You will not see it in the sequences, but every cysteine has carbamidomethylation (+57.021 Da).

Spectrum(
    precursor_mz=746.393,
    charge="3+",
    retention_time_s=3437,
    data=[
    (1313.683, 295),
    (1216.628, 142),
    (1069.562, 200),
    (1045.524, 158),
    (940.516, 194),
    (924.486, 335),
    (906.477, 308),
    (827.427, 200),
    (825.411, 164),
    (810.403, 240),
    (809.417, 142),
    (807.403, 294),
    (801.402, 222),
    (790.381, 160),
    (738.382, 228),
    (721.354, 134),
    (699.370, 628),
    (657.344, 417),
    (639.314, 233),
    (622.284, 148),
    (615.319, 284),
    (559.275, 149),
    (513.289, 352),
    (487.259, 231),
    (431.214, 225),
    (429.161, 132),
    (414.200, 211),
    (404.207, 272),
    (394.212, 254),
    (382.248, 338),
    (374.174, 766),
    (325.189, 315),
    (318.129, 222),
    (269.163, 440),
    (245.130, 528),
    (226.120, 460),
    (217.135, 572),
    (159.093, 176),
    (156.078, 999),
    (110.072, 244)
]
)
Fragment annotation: y1 +H (156.078), y2 +I (269.163), y3 +L (382.248), y4 +M (513.289), y5 +W (699.370), y6 +Q (827.427), y7 +L (940.516), y8 +E (1069.562), y9 +F (1216.628), y10 +P (1313.683), y10^2 (657.344), b4 (414.200), b6 +PQ (639.314), b7 +V (738.382), b8 +S (825.411), b9 +V (924.486), y6-NH3 (810.403), b6-NH3 (622.284), b7-NH3 (721.354), b8-H2O (807.403), b9-H2O (906.477), internal-PF-CO (217.135), internal-PQ (226.120), internal-PF (245.130), internal-WM (318.129), internal-PQV (325.189), internal-PFE (374.174), internal-WML (431.214), internal-PFEL (487.259), internal-LQWM (559.275), internal-PFELQ (615.319), internal-PFELQW (801.402), immonium H (110.072), immonium W (159.093)
Candidate: LADNPQVSVPFELQWMLIH
Probability: 99%
Not ruled out: nothing close
Formula: C104H157N25O28S
Monoisotopic mass: 2236.1351 Da
Share of listed intensity explained: 91%
Backbone bonds with an ion: 14 of 18
Species: Homo sapiens
Precursor neutral mass: 2236.157 Da
Residues the ladder does not order: L1-N4, P5-Q6

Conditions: Taxonomy: Homo sapiens. For these spectra the fragmentation method was HCD.